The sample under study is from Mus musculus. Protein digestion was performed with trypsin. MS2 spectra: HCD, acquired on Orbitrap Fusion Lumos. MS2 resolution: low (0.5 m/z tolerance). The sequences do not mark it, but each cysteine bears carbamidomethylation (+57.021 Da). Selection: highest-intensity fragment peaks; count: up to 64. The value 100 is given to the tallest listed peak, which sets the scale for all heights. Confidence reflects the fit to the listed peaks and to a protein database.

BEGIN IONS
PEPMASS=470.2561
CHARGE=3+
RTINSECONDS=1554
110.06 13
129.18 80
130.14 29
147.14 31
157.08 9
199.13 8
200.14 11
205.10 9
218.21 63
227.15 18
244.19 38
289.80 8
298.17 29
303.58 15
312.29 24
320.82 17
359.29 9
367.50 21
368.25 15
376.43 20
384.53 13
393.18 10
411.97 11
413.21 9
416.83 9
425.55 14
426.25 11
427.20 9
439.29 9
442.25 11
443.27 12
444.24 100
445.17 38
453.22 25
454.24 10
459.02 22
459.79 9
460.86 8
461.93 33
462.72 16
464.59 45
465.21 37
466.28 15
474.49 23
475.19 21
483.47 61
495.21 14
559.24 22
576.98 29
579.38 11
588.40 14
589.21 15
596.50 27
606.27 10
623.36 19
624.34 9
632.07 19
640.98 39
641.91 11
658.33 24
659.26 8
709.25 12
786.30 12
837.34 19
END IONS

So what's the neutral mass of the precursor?
1407.746 Da, found by subtracting 1.00728 from the m/z and multiplying the difference by 3.

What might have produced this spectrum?
1) KKTQHQVDPEAK, probability 99%

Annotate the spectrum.
110.06	H immonium
129.18	b2^2+ or y1-H2O
147.14	y1
200.14	y2-H2O
218.21	y2
312.29	b5^2+
376.43	b6^2+
444.24	y4
445.17	y4 M+1
464.59	parent-H2O^3+
483.47	b8^2+
559.24	y5
576.98	y10^2+
596.50	b10^2+
623.36	b5
624.34	b5 M+1
632.07	b11^2+ or y11-H2O^2+
640.98	y11^2+
658.33	y6
659.26	y6 M+1
786.30	y7

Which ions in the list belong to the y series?
y1, y2, y4, y5, y6, y7, y10 and y11.

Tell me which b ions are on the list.
b5, b6, b8 and b10.

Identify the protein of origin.
RING-type E3 ubiquitin-protein ligase PPIL2 (Ppil2, Q9D787), residues 450 to 461.